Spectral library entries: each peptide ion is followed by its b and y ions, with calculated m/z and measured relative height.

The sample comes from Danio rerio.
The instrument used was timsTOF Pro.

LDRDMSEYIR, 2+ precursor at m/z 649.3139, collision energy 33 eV
288.20 : 139 y(2)+, 385.22 : 265 b(3)+, 451.27 : 391 y(3)+, 500.25 : 583 b(4)+, 580.31 : 305 y(4)+,
631.29 : 185 b(5)+, 667.34 : 73 y(5)+, 718.32 : 126 b(6)+, 798.38 : 298 y(6)+, 847.36 : 1000 b(7)+,
913.41 : 185 y(7)+, 1010.42 : 397 b(8)+, 1123.51 : 245 b(9)+

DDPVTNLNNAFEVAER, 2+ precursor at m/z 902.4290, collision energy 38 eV
304.16 : 79 y(2)+, 328.11 : 526 b(3)+, 375.20 : 342 y(3)+, 427.18 : 465 b(4)+, 474.27 : 447 y(4)+,
528.23 : 465 b(5)+, 603.31 : 649 y(5)+, 642.27 : 105 b(6)+, 750.38 : 702 y(6)+, 755.36 : 570 b(7)+,
821.42 : 333 y(7)+, 869.40 : 246 b(8)+, 935.46 : 1000 y(8)+, 983.44 : 105 b(9)+, 1049.50 : 728 y(9)+,
1054.48 : 211 b(10)+, 1162.59 : 421 y(10)+, 1276.63 : 79 y(11)+, 1330.59 : 202 b(12)+, 1377.68 : 184 y(12)+,
1476.74 : 105 y(13)+

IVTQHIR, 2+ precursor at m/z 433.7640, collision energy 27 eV
288.20 : 108 y(2)+, 425.26 : 290 y(3)+, 553.32 : 310 y(4)+, 579.32 : 37 b(5)+, 654.37 : 1000 y(5)+,
692.41 : 138 b(6)+, 753.44 : 431 y(6)+

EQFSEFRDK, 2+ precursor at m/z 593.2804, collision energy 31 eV
258.11 : 476 b(2)+, 418.24 : 603 y(3)+, 565.31 : 206 y(4)+, 694.35 : 1000 y(5)+, 781.38 : 683 y(6)+,
928.45 : 587 y(7)+

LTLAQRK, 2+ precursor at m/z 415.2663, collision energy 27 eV
215.14 : 102 b(2)+, 303.21 : 228 y(2)+, 328.22 : 63 b(3)+, 399.26 : 51 b(4)+, 431.27 : 340 y(3)+,
502.31 : 1000 y(4)+, 615.39 : 990 y(5)+, 683.42 : 79 b(6)+, 716.44 : 491 y(6)+

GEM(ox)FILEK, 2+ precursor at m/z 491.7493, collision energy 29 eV
276.16 : 1000 y(2)+, 334.11 : 667 b(3)+, 389.24 : 746 y(3)+, 481.18 : 190 b(4)+, 502.32 : 937 y(4)+,
649.39 : 159 y(5)+, 796.43 : 365 y(6)+